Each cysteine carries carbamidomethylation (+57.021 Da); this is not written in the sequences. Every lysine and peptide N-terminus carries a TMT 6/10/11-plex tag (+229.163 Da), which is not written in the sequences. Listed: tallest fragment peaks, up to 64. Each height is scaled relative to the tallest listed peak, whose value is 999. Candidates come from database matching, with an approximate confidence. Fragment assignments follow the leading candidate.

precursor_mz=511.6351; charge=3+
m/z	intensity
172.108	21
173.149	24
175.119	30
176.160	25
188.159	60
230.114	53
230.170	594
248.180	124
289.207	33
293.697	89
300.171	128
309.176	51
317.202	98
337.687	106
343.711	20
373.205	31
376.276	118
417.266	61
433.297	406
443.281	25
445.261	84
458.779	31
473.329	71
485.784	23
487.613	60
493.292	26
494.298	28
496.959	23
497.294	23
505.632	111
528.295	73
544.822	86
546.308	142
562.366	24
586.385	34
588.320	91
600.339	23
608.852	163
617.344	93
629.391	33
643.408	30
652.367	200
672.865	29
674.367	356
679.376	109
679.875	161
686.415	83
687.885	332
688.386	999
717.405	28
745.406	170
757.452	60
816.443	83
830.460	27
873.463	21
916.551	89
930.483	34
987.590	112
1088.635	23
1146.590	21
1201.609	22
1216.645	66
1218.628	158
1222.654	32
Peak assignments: 376.28: y1, 433.30: y2, 916.55: y8, 458.78: y8++, 987.59: y9, 494.30: y9++, 1088.64: y10, 544.82: y10++, 608.85: y12++, 317.20: b1, 445.26: b3, 546.31: b4, 617.34: b5, 674.37: b6, 745.41: b7, 816.44: b8, 873.46: b9, 930.48: b10, 586.39: y3-NH3, 293.70: y3-NH3++, 643.41: y4-NH3, 485.78: y9-NH3++, 600.34: y12-NH3++, 528.30: b4-H2O, 289.21: a1, 417.27: a3, 717.41: a7, 505.63: p-H2O+++, 230.11: internal-GAT, 230.17: cleaved tag
Best match: SGATAGAAGGR(me)GK (confidence 0.90)
Mods: methylation on R11
Molecular formula: C58[13C]8H115N19[15N]2O20
Theoretical neutral mass: 1531.8836 Da
Error: -0.1 ppm
Explained intensity: 50%
Protein match: T-complex protein 1 subunit delta (CCT4, P50991)
Residues: 9-21

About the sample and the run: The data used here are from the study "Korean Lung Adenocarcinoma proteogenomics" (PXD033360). Sample from Homo sapiens. Conditions of this sample: material: lung tissue; clinical group: never-smoker lung adenocarcinoma without EGFR or ALK alteration; extract: tryptic peptides, high-pH reversed-phase fraction, global proteome; fraction: 22. The digestion used trypsin. Recorded with HCD fragmentation (instrument: Q Exactive).